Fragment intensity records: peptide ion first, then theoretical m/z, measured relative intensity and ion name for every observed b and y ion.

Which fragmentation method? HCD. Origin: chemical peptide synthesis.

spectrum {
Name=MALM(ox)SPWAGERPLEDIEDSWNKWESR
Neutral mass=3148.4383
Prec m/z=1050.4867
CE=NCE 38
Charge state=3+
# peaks
175.119: 31 (y1+)
203.085: 100 (b2+)
262.151: 55 (y2+)
316.169: 57 (b3+)
391.194: 17 (y3+)
463.204: 13 (b4+)
546.765: 7 (y8++)
577.273: 28 (y4+)
705.368: 19 (y5+)
819.411: 19 (y6+)
1005.490: 11 (y7+)
1030.495: 10 (y16++)
1092.522: 74 (y8+)
1123.527: 25 (y18++)
1159.046: 16 (y19++)
1207.549: 14 (y9+)
1252.085: 10 (y20++)
1300.612: 65 (y21++)
1336.592: 24 (y10+)
1344.128: 36 (y22++)
1449.676: 28 (y11+)
1564.703: 9 (y12+)
}

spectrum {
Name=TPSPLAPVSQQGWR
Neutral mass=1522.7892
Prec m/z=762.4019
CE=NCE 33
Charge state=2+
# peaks
175.119: 24 (y1+)
199.108: 27 (b2+)
286.140: 10 (b3+)
479.249: 11 (y8++)
496.277: 5 (b5+)
514.767: 5 (y9++)
546.278: 6 (y4+)
567.314: 11 (b6+)
619.836: 11 (y11++)
761.369: 12 (y6+)
860.437: 6 (y7+)
957.490: 100 (y8+)
1028.527: 29 (y9+)
1141.611: 9 (y10+)
1238.664: 22 (y11+)
1325.696: 13 (y12+)
}

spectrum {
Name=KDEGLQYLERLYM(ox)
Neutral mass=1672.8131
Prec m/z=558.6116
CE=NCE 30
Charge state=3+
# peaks
166.053: 49 (y1+)
244.129: 9 (b2+)
272.142: 2 (b5++)
329.117: 28 (y2+)
336.172: 13 (b6++)
373.172: 3 (b3+)
417.703: 4 (b7++)
420.718: 8 (y6++)
430.193: 17 (b4+)
442.201: 3 (y3+)
502.250: 5 (y7++)
543.277: 51 (b5+)
566.279: 1 (y8++)
598.302: 19 (y4+)
616.817: 26 (b10++)
671.336: 67 (b6+)
673.359: 26 (b11++)
727.344: 100 (y5+)
754.891: 20 (b12++)
834.399: 41 (b7+)
840.428: 60 (y6+)
947.483: 2 (b8+)
1003.492: 39 (y7+)
}

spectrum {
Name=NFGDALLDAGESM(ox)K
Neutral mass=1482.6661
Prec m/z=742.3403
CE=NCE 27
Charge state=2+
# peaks
147.113: 12 (y1+)
262.119: 13 (b2+)
294.148: 7 (y2+)
319.140: 9 (b3+)
381.180: 17 (y3+)
434.167: 18 (b4+)
490.242: 3 (y9++)
505.204: 20 (b5+)
510.223: 5 (y4+)
567.244: 25 (y5+)
618.288: 28 (b6+)
638.281: 35 (y6+)
685.319: 7 (y13++)
731.372: 14 (b7+)
753.308: 75 (y7+)
846.399: 8 (b8+)
866.392: 100 (y8+)
917.436: 9 (b9+)
979.477: 54 (y9+)
1050.514: 24 (y10+)
1165.541: 16 (y11+)
1222.562: 21 (y12+)
}

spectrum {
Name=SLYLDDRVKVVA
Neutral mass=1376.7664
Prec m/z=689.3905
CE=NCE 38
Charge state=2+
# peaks
189.123: 34 (y2+)
201.123: 100 (b2+)
288.192: 2 (y3+)
364.187: 42 (b3+)
393.745: 2 (y7++)
416.287: 4 (y4+)
451.259: 1 (y8++)
477.271: 3 (b4+)
507.801: 2 (y9++)
545.798: 1 (b9++)
589.332: 5 (y10++)
592.298: 1 (b5+)
595.332: 34 (b10++)
644.867: 7 (b11++)
671.456: 23 (y6+)
786.483: 46 (y7+)
863.426: 16 (b7+)
901.510: 48 (y8+)
962.494: 9 (b8+)
1014.594: 52 (y9+)
1090.589: 43 (b9+)
1177.658: 58 (y10+)
1189.658: 8 (b10+)
}

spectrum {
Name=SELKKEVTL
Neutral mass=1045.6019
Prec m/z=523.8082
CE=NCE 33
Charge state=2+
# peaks
132.102: 31 (y1+)
217.082: 100 (b2+)
233.150: 82 (y2+)
330.166: 15 (b3+)
358.203: 5 (b6++)
407.737: 5 (b7++)
415.771: 38 (y7++)
458.261: 27 (b4+)
480.292: 10 (y8++)
586.356: 23 (b5+)
589.356: 26 (y5+)
715.398: 27 (b6+)
717.451: 39 (y6+)
814.467: 45 (b7+)
830.535: 33 (y7+)
915.515: 12 (b8+)
}

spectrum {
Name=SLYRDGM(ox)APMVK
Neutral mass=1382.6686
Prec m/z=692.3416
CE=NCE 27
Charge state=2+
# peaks
147.113: 3 (y1+)
246.181: 1 (y2+)
455.708: 1 (b8++)
474.274: 1 (y4+)
504.234: 1 (b9++)
569.755: 1 (b10++)
692.336: 100 (b6+)
692.347: 100 (y6+)
749.368: 1 (y7+)
910.409: 1 (b8+)
1138.502: 1 (b10+)
1237.570: 1 (b11+)
}

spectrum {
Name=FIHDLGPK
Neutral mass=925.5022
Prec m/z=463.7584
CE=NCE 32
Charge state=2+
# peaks
147.113: 100 (y1+)
244.166: 62 (y2+)
301.187: 30 (y3+)
333.682: 99 (y6++)
390.224: 20 (y7++)
414.271: 24 (y4+)
529.298: 35 (y5+)
666.357: 89 (y6+)
}

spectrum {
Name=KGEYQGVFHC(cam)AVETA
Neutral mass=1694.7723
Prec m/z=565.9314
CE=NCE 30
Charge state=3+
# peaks
186.124: 2 (b2+)
191.103: 62 (y2+)
303.648: 2 (b5++)
315.166: 3 (b3+)
320.145: 3 (y3+)
332.158: 1 (b6++)
478.230: 3 (b4+)
523.756: 13 (b9++)
603.772: 49 (b10++)
606.288: 4 (b5+)
639.290: 100 (b11++)
663.310: 6 (b6+)
688.824: 75 (b12++)
753.346: 80 (b13++)
762.378: 10 (b7+)
803.870: 11 (b14++)
909.446: 10 (b8+)
1046.505: 9 (b9+)
}